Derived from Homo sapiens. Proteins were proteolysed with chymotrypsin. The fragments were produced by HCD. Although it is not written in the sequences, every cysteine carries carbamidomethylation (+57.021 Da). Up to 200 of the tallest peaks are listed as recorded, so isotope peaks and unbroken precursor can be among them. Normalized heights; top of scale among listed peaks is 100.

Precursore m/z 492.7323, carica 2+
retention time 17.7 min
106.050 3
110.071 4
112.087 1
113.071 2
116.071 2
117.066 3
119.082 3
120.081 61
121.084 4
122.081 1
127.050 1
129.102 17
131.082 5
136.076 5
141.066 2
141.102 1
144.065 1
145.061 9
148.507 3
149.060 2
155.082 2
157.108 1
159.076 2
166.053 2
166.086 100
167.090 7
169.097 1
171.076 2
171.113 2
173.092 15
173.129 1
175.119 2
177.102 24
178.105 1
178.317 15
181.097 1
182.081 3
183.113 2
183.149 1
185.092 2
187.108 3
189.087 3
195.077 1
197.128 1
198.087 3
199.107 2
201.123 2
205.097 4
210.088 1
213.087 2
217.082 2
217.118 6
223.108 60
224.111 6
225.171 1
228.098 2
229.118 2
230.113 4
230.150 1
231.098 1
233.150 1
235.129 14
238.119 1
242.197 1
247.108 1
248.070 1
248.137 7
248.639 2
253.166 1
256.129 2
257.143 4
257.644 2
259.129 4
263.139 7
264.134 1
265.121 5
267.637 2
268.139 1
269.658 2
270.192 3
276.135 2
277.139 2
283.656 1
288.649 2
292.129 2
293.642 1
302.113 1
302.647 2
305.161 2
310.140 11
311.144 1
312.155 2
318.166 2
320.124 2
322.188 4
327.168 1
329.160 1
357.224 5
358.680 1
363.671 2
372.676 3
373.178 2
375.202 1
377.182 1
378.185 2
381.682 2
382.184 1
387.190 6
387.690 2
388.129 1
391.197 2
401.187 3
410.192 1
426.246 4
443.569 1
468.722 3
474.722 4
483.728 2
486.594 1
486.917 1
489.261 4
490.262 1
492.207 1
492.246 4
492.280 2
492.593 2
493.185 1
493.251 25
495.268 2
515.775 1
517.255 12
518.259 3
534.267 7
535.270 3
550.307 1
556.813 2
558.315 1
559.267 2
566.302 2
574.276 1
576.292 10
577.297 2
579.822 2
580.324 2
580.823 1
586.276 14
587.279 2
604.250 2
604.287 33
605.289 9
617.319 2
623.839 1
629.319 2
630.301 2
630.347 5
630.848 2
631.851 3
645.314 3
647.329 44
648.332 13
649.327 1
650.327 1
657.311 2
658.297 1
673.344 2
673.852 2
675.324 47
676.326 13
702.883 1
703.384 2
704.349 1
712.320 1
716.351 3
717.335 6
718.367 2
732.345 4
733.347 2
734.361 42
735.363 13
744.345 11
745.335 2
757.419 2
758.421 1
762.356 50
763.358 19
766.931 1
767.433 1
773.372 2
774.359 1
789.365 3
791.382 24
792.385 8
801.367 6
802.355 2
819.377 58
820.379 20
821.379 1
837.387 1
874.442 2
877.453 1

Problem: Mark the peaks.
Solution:
166.086	y1 +F
223.108	y2 +G
310.140	y3 +S
270.192	b2 +RL
357.224	b3 +S
517.255	b4 +C
259.129	b4++
604.287	b5 +S
302.647	b5++
675.324	b6 +A
762.356	b7 +S
381.682	b7++
819.377	b8 +G
410.192	b8++
205.097	y2-H2O
292.129	y3-H2O
253.166	b2-NH3
586.276	b5-H2O
293.642	b5-H2O++
657.311	b6-H2O
658.297	b6-NH3
329.160	b6-H2O++
744.345	b7-H2O
745.335	b7-NH3
372.676	b7-H2O++
801.367	b8-H2O
802.355	b8-NH3
401.187	b8-H2O++
242.197	a2
489.261	a4
576.292	a5
647.329	a6
734.361	a7
791.382	a8
483.728	precursor-H2O++
117.066	int. SG-CO
127.050	int. SG-H2O
131.082	int. SA-CO
141.066	int. SA-H2O
145.061	int. SG
159.076	int. SA
173.129	int. LS-CO
183.113	int. LS-H2O
201.123	int. LS
248.070	int. SC
112.087	imm. R-NH3
120.081	imm. F
121.084	imm. F iso1
167.090	y1 iso1
224.111	y2 iso1
311.144	y3 iso1
373.178	b7-H2O++ iso1
382.184	b7++ iso1
490.262	a4 iso1
518.259	b4 iso1
577.297	a5 iso1
587.279	b5-H2O iso1
605.289	b5 iso1
648.332	a6 iso1
676.326	b6 iso1
735.363	a7 iso1
763.358	b7 iso1
792.385	a8 iso1
820.379	b8 iso1
821.379	b8 iso2

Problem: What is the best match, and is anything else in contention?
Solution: RLSCSASGF (0.99)

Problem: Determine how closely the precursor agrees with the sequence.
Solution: Since the calculated m/z is 492.7320, the error works out to +0.6 ppm.

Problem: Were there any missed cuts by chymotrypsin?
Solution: n = 1; after L2.

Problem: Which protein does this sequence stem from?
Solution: Immunoglobulin heavy variable 3-64D (IGHV3-64D, A0A0J9YX35), residues 38 to 46.

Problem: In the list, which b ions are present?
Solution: b2, b3, b4, b5, b6, b7 and b8.